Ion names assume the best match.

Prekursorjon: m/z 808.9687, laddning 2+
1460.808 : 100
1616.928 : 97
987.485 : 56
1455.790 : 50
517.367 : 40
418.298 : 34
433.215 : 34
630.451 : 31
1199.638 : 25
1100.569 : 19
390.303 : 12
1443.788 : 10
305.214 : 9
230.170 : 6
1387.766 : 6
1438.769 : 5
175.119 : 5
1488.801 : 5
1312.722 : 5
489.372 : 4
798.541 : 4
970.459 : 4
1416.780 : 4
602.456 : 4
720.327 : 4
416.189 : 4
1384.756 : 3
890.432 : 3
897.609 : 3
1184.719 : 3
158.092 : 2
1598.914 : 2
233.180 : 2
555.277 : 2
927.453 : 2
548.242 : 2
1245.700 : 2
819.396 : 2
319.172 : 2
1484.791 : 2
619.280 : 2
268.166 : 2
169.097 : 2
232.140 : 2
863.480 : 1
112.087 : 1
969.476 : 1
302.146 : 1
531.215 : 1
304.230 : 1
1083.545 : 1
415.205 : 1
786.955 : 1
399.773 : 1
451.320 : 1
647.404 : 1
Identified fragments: y1+ at 175.119, y2+ at 232.140, y3+ at 319.172, y4+ at 433.215, y5+ at 548.242, y6+ at 619.280, y7+ at 720.327, y8+ at 819.396, y9+ at 890.432, y10+ at 987.485, y11+ at 1100.569, y12+ at 1199.638, b1+ at 418.298, b2+ at 517.367, b3+ at 630.451, b5+ at 798.541, b6+ at 897.609, b9+ at 1184.719, y1-NH3+ at 158.092, y3-NH3+ at 302.146, y4-H2O+ at 415.205, y4-NH3+ at 416.189, y5-NH3+ at 531.215, y10-H2O+ at 969.476, y10-NH3+ at 970.459, y11-NH3+ at 1083.545, a1+ at 390.303, a2+ at 489.372, a3+ at 602.456, parent+ at 1616.928, int PA at 169.097, int PAV at 268.166, int PAVTAD at 555.277, immonium R-NH3 at 112.087, intact tag at 305.214
Interpretation: [TMTpro]-LVIPAVTADNSGR (near certain)
Formula: C64[13C]7H122N18[15N]2O22; Precursor error: +0.6 ppm; Bond coverage: 12 of 12; Protein match: Titin (TTN, A0A9F5I8Y1); Position in protein: 65-77; Organism: Python bivittatus; Precursor neutral mass: 1615.923 Da; Residues whose order the peaks leave open: none

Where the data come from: Organism: Python bivittatus. The sample: material: heart ventricle tissue; mixed: pooled feeding timepoints (TMT multiplex). Digestion was done with trypsin. The measurements were made on Q Exactive HF-X. Fragment m/z values are singly charged equivalents where a charge could be assigned, and as recorded otherwise.